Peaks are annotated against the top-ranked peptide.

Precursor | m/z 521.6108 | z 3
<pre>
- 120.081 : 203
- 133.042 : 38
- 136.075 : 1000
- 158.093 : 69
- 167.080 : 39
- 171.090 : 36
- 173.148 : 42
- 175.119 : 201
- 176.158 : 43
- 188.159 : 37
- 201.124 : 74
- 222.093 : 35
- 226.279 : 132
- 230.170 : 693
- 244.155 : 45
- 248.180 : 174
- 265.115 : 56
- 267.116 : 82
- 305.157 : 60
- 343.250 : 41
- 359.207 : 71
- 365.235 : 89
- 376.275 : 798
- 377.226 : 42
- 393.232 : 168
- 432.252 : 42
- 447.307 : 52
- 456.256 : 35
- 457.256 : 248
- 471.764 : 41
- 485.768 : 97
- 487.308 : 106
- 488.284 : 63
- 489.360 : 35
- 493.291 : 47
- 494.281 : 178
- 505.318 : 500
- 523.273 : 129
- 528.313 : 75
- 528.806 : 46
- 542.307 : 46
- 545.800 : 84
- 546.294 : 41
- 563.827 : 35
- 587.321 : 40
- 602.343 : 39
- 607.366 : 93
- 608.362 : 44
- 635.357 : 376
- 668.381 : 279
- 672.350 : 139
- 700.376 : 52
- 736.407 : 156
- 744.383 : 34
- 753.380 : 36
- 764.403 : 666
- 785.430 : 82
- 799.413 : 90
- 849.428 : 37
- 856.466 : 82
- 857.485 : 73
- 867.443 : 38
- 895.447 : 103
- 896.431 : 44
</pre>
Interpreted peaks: 376.275 = y1 +K(tmt), 505.318 = y2 +E, 668.381 = y3 +Y, 799.413 = y4 +M, 393.232 = b1 +(tmt)-Y, 635.357 = b3 +EL, 764.403 = b4 +E, 895.447 = b5 +M, 487.308 = y2-H2O, 488.284 = y2-NH3, 244.155 = y2-H2O++, 365.235 = a1, 494.281 = a2, 607.366 = a3, 736.407 = a4, 867.443 = a5, 136.075 = imm Y, 230.170 = intact tag
ID: (tmt)-YELEMYEK(tmt), 0.99
Elemental formula: C66[13C]8H113N11[15N]2O21S
Monoisotopic mass: 1561.8104 Da
Share of listed intensity explained: 63%
Bonds covered: 6 of 7
Protein: Mitochondrial ribosome-associated GTPase 2 (MTG2, Q9H4K7)
Residues: 326-333
Protein's organism: Homo sapiens
Observed mass: 1561.811 Da
Order not shown by the fragments: E2-L3

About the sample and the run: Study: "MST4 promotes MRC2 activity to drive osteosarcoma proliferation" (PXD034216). Sample origin: Homo sapiens. The sample: strain: SaOS-2; material: osteosarcoma cells; tmt mix: MST4 overexpression and empty vector control, three replicates each. Digestion protease: trypsin. Mass spectrometer: Orbitrap Fusion. Fragmentation method: HCD.